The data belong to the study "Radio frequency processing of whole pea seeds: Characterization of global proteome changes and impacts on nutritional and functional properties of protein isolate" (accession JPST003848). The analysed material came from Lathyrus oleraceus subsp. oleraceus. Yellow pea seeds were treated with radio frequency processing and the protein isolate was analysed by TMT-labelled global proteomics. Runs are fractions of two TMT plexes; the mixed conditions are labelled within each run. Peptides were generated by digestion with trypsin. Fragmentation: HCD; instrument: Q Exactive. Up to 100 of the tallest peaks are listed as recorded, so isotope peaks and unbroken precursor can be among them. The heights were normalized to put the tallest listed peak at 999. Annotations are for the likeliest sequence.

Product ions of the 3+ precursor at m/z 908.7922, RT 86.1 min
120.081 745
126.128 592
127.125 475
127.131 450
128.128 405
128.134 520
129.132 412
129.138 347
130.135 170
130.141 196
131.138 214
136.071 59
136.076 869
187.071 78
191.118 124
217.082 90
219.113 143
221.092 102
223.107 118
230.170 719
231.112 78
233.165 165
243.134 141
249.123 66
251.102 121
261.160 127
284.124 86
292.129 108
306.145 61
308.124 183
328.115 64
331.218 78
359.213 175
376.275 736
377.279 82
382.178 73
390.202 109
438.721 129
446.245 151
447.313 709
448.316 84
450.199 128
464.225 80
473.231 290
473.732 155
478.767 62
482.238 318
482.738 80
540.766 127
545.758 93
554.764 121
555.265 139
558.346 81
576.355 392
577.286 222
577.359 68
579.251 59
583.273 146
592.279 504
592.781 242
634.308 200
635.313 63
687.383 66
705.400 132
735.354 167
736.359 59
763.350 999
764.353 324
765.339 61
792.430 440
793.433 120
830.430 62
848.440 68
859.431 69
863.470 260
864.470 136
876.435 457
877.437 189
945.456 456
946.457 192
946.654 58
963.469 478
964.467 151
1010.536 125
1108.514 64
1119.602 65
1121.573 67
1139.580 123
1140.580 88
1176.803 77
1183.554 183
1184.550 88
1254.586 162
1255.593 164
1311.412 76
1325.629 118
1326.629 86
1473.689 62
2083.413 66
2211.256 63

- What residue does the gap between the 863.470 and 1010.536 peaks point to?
  Here the gap is 147.066, a match for phenylalanine (F) with its residue mass of 147.068.

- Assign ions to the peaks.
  [(376.275, "y1"), (447.313, "y2"), (576.355, "y3"), (705.400, "y4"), (792.430, "y5"), (863.470, "y6"), (1010.536, "y7"), (1139.580, "y8"), (359.213, "b1"), (446.245, "b2"), (577.286, "b3"), (634.308, "b4"), (763.350, "b5"), (876.435, "b6"), (963.469, "b7"), (1183.554, "b9"), (1254.586, "b10"), (1325.629, "b11"), (558.346, "y3-H2O"), (687.383, "y4-H2O"), (1121.573, "y8-H2O"), (945.456, "b7-H2O"), (1108.514, "b8-H2O"), (331.218, "a1"), (735.354, "a5"), (848.440, "a6"), (187.071, "internal GE"), (191.118, "internal AF-CO"), (217.082, "internal SE"), (219.113, "internal AF"), (221.092, "internal YG"), (223.107, "internal SY-CO"), (233.165, "internal FI-CO"), (243.134, "internal EI"), (251.102, "internal SY"), (261.160, "internal FI"), (292.129, "internal YGA"), (306.145, "internal FAS"), (308.124, "internal SYG"), (390.202, "internal FIE"), (120.081, "imm F"), (136.076, "imm Y"), (230.170, "whole tag"), (126.128, "reporter ion"), (127.125, "reporter ion"), (127.131, "reporter ion"), (128.128, "reporter ion"), (128.134, "reporter ion"), (129.132, "reporter ion"), (129.138, "reporter ion"), (130.135, "reporter ion"), (130.141, "reporter ion"), (131.138, "reporter ion"), (377.279, "y1 13C"), (448.316, "y2 13C"), (577.359, "y3 13C"), (635.313, "b4 13C"), (736.359, "a5 13C"), (764.353, "b5 13C"), (793.433, "y5 13C"), (864.470, "y6 13C"), (877.437, "b6 13C"), (946.457, "b7-H2O 13C"), (964.467, "b7 13C"), (1140.580, "y8 13C"), (1184.550, "b9 13C"), (1255.593, "b10 13C"), (1326.629, "b11 13C")]

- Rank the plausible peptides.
  1) (tmt)-ESMGEISYGAAFIEFASEEAK(tmt) | 0.99

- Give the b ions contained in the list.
  b1, b2, b3, b4, b5, b6, b7, b9, b10 and b11.